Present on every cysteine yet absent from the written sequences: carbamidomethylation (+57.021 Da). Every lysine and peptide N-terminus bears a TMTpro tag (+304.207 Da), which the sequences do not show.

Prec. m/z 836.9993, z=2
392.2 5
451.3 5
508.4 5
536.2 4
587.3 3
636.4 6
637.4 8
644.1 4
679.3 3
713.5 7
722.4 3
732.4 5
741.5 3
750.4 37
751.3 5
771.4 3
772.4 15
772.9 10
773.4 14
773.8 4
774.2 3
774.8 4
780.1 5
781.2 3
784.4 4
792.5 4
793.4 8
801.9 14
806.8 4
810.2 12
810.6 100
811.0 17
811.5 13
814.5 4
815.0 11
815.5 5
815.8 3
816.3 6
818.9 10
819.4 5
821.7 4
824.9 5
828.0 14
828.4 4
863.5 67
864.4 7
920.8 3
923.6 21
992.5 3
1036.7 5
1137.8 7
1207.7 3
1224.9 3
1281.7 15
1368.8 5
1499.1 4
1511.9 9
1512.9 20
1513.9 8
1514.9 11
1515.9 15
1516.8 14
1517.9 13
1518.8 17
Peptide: SGSTLLPPGATVLR
Reliability: high
Other possibilities: none found
Modifications: only the fixed ones
Elemental formula: C68[13C]7H130N18[15N]2O22
Calculated mass: 1671.9844 Da
Matched intensity: 50%
Bond coverage: 6 of 13
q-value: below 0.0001
Source protein: Putative ATPase (KY5_1602, A0A291Q4D4)
Protein's organism: Streptomyces formicae
Observed mass: 1671.984 Da
Order taken from the database: G2-S3, P8-R14
Marked peaks: 713.5 [y(7)]; 810.6 [y(8)]; 923.6 [y(9)]; 1036.7 [y(10)]; 1137.8 [y(11)]; 1281.7 [y(13)]; 392.2 [b(1)]; 536.2 [b(3)]; 637.4 [b(4)]; 750.4 [b(5)]; 863.5 [b(6)]; 792.5 [y(8)-18]; 1207.7 [y(12)-17]; 732.4 [b(5)-18]; 1368.8 [b(12)-17]; 508.4 [a(3)]; 722.4 [a(5)]; 828.0 [precursor-18^2]; 751.3 [b(5)+i]; 864.4 [b(6)+i]

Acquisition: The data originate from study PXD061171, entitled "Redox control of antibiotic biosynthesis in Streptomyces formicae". The origin of the sample is Streptomyces formicae. The sample: material: whole-cell biomass; medium: SFM agar; time: 5 days growth. Proteins were cut into peptides with trypsin. Acquisition: CID on Orbitrap Eclipse. Fragments were measured at unit resolution, so match them within 0.5 m/z.